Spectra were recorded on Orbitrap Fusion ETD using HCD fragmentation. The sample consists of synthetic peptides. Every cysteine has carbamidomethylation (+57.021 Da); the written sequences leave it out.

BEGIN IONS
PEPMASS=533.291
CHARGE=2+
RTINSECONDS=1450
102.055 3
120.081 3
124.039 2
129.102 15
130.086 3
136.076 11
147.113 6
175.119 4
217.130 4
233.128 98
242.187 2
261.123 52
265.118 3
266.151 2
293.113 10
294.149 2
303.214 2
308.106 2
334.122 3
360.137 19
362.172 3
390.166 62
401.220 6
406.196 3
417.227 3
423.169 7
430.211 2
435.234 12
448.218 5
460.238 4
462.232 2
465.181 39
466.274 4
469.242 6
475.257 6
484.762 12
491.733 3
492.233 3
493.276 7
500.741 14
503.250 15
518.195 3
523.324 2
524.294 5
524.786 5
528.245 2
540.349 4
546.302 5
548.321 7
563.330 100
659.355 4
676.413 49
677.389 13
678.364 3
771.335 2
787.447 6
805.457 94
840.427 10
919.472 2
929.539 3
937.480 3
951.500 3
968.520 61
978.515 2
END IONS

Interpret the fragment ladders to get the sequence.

For precursor m/z 533.291 and charge 2+: neutral mass 1064.567 Da.

Reading the y ions from the C-terminus, with water plus a proton (19.018) as the start:
y1 147.113: +128.095 = K
y2 303.214: +156.101 = R
y3 466.274: +163.060 = Y
y4 563.330: +97.056 = P
y5 676.413: +113.083 = L/I
y6 805.457: +129.044 = E
y7 968.520: +163.063 = Y
From the final y ion to the full peptide (MH+): 97.05 = P

Reading the b ions from the N-terminus, with a proton (1.007) as the start:
b2 261.123: +260.116 = a gap (could be L/I + M(+15.99), or P + Y, in either order)
b3 390.166: +129.043 = E
b4 503.250: +113.084 = L/I
b? 919.472: +416.222 = an unread stretch
MH+ minus water minus the last b ion: 128.09 = K

The match is PYELPYRK (calculated mass 1064.565 Da). These steps cannot tell L from I.

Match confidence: 0.99
Assigned peaks: y4 at 563.330, a2 at 233.128, y6 at 805.457, b3 at 390.166, y7 at 968.520, b2 at 261.123, y5 at 676.413, b4 at 503.250, y1-H2O at 129.102, y7++ at 484.762, Imm-Y at 136.076, int. YE at 293.113, y1 at 147.113, y6-H2O at 787.447, a4 at 475.257, y4-NH3 at 546.302, b7++ at 460.238, y3 at 466.274, int. YE-CO at 265.118, a3 at 362.172, Imm-E at 102.055, int. YEL at 406.196, y7-NH3 at 951.500, int. PYR at 417.227, y1-NH3 at 130.086, b7 at 919.472, y2 at 303.214